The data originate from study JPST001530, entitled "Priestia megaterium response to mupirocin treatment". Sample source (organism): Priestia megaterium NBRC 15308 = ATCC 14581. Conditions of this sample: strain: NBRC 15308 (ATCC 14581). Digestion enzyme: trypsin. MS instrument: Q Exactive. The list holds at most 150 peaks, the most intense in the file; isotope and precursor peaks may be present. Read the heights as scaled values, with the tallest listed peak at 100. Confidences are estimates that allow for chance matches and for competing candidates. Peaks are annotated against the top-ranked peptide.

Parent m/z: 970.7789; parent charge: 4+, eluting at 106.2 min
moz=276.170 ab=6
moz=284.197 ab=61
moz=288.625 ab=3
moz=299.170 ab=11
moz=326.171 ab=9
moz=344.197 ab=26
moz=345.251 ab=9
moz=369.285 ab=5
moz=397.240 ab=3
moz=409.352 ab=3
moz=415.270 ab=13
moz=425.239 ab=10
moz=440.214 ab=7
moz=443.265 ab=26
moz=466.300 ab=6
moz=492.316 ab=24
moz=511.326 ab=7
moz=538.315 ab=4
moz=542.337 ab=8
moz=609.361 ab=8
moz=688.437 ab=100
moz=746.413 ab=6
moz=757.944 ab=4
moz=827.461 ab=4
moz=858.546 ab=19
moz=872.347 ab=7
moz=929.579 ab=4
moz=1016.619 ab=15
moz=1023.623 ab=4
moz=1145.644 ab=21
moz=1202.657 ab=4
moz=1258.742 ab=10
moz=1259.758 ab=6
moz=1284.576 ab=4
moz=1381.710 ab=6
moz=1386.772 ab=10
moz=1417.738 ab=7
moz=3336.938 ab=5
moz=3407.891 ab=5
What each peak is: 345.251 y3+ +VVK, 492.316 y4+ +F, 688.437 y6+ +PV, 858.546 y8+ +GI, 929.579 y9+ +A, 1016.619 y10+ +S, 1145.644 y11+ +E, 1258.742 y12+ +I, 1386.772 y13+ +Q, 757.944 y14++ +K, 284.197 b3+ +VIA, 511.326 b5+ +LN, 276.170 internal FK, 299.170 internal ALN, 326.171 internal PDL, 344.197 internal PVF, 425.239 internal PDLV, 440.214 internal LNPD, 443.265 internal PVFV, 542.337 internal PVFVV, 609.361 internal PDLVLA
Ranked matches:
* VIALNPDLVLAHASSMGVSDEVFKQIESAGIPVFVVK: fairly high, 90%
Mods: none
Precursor mass error: +0.2 ppm
Explained intensity: 81%
Backbone bonds with an ion: 12 of 36
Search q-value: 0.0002
Protein: Periplasmic binding family protein (BG04_4294, A0A0B6A8T1)
Location: 114-150
Organism: Priestia megaterium
Measured neutral mass: 3879.086 Da